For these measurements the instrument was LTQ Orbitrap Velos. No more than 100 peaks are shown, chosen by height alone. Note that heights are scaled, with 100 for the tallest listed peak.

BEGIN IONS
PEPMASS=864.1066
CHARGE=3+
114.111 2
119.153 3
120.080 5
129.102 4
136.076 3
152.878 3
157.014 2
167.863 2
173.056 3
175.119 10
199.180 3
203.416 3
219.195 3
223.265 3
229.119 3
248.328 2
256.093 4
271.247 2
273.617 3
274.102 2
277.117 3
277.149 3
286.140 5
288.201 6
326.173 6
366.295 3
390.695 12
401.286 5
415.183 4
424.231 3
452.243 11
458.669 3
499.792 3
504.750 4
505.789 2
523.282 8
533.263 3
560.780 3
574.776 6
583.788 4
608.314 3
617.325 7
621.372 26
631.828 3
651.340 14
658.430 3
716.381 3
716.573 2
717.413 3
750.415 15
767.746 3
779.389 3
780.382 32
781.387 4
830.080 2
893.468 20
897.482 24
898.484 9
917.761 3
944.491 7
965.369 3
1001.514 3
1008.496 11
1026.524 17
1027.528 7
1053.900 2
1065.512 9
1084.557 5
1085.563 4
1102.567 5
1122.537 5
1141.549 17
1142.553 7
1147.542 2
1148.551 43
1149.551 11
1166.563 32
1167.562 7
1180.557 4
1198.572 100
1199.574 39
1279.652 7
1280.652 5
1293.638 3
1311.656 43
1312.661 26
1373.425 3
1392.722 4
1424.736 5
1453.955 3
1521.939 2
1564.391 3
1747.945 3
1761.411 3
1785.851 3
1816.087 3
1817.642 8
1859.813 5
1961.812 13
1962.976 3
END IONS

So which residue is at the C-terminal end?
It is arginine (R).

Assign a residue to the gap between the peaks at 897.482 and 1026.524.
The match is glutamate (E): gap 129.042, residue mass 129.043.

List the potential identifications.
1. (itraq8)-M(ox)AQEIDGTILGDEFEGYILR, probability 99%

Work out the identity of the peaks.
175.119 y1, 288.201 y2, 401.286 y3, 621.372 y5, 750.415 y6, 897.482 y7, 1026.524 y8, 1141.549 y9, 1198.572 y10, 1311.656 y11, 1424.736 y12, 452.243 b1, 523.282 b2, 651.340 b3, 780.382 b4, 893.468 b5, 1008.496 b6, 1065.512 b7, 1166.563 b8, 1279.652 b9, 1392.722 b10, 1180.557 y10-H2O, 1293.638 y11-H2O, 716.381 b4-CH4SO, 944.491 b6-CH4SO, 1001.514 b7-CH4SO, 1102.567 b8-CH4SO, 1148.551 b8-H2O, 1962.976 b16-CH4SO, 173.056 internal DG, 229.119 internal ID, 256.093 internal DGT-H2O, 274.102 internal DGT, 277.117 internal EF, 277.149 internal YI, 286.140 internal IDG, 415.183 internal EIDG, 136.076 Imm-Y, 114.111 reporter, 781.387 b4 isotope, 898.484 y7 isotope, 1027.528 y8 isotope, 1142.553 y9 isotope, 1149.551 b8-H2O isotope, 1167.562 b8 isotope, 1199.574 y10 isotope, 1280.652 b9 isotope, 1312.661 y11 isotope

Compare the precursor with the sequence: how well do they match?
Computed m/z 864.1053, giving +1.6 ppm error.

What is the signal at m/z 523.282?
Assignment for m/z 523.282: b2, i.e. the first 2 residues (MA), charge 1+.

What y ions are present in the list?
y1, y2, y3, y5, y6, y7, y8, y9, y10, y11 and y12.

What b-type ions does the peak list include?
b1, b2, b3, b4, b5, b6, b7, b8, b9 and b10.